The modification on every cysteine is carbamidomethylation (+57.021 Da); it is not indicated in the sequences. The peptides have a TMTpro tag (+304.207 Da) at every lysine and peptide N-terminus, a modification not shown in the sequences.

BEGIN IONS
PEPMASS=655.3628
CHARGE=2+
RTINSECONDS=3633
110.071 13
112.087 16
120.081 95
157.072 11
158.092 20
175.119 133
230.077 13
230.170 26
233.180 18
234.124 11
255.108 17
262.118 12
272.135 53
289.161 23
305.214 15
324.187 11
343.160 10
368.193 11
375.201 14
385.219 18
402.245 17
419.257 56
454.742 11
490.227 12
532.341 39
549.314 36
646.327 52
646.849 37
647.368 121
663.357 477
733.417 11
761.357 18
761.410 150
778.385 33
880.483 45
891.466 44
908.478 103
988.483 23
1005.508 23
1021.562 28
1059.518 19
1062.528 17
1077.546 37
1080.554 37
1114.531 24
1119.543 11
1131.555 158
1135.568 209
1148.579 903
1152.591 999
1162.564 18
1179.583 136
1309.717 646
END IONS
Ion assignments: 112.09 R-NH3 immonium; 120.08 F immonium; 158.09 y1-NH3; 175.12 y1; 272.14 y2-NH3; 289.16 y2; 305.21 whole tag; 343.16 int(IDN); 375.20 int(NFL); 385.22 y3-NH3; 402.25 y3; 419.26 b1; 490.23 int(IDNF); 532.34 b2; 549.31 y4; 646.33 y5-NH3; 646.85 prec-NH3 2+; 647.37 b3; 663.36 y5; 733.42 a4; 761.36 y6-NH3; 761.41 b4; 778.39 y6; 880.48 a5; 891.47 y7; 908.48 b5; 1021.56 b6; 1309.72 prec
First choice: NIDNFLNR (confident, 99%)
Precursor error: -0.0 ppm
Bond coverage: 7 of 7
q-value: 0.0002
Taxon: Rattus norvegicus
Residues whose order the peaks leave open: none

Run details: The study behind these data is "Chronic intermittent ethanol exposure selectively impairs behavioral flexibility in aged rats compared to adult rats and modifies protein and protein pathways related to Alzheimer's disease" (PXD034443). The sample analysed here came from Rattus norvegicus. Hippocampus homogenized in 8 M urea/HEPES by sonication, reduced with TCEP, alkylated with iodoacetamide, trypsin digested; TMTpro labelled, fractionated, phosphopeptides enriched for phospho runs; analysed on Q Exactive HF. Recorded for this sample: material: hippocampus; time: aged (70 weeks old at start); tmt mix: ethanol gavage and water gavage rats; fraction: 17. Digestion was done with trypsin. Mass spectrometer: Q Exactive HF.